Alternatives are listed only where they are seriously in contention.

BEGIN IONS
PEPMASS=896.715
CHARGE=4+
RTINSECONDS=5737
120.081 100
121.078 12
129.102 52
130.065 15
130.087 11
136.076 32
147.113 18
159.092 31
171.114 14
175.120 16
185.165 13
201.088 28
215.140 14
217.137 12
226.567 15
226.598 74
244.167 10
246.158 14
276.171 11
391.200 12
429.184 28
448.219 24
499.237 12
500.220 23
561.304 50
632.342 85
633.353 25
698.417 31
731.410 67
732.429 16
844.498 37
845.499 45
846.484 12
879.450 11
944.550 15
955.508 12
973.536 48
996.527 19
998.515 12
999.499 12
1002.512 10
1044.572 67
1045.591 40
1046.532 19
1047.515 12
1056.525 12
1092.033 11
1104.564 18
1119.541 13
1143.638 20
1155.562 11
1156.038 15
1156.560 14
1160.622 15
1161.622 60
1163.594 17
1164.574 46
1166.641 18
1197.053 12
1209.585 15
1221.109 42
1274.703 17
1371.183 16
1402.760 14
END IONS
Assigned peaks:
ion	m/z
y1 +K	147.113
y4 +N[-17.0265]GF	448.219
y5 +L	561.304
y6 +A	632.342
y7 +V	731.410
y8 +L	844.498
y9 +E	973.536
y10 +A	1044.572
y11 +V	1143.638
b2 +FK	276.171
b3 +D	391.200
b9	1046.532
b10 +Y	1209.585
b17++	999.499
b18++ +N	1056.525
b20++ +SE	1164.574
b21++ +L	1221.109
y1-H2O	129.102
y1-NH3	130.087
b18-H2O++	1047.515
b20-H2O++	1155.562
b20-NH3++	1156.038
VA internal	171.114
AE internal	201.088
TL internal	215.140
imm F	120.081
imm Y	136.076
Peptide candidates: {"FKDPENTTLYILDKFDGNSELVAELVALN[-17.0265]GFK": "70%", "something unlisted": "30%"}
Precursor neutral mass: 3582.831 Da

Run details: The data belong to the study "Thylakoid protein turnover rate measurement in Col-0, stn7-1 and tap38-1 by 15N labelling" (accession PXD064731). Taxonomy: Arabidopsis thaliana. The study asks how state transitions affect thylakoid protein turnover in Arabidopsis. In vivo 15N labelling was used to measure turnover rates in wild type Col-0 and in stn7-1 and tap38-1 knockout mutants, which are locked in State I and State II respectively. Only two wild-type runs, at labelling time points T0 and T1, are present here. Conditions of this sample: strain: Col-0; genotype: wild type; treatment: 15N metabolic labelling. Proteolysis: trypsin. These are HCD spectra acquired on Orbitrap Exploris 240.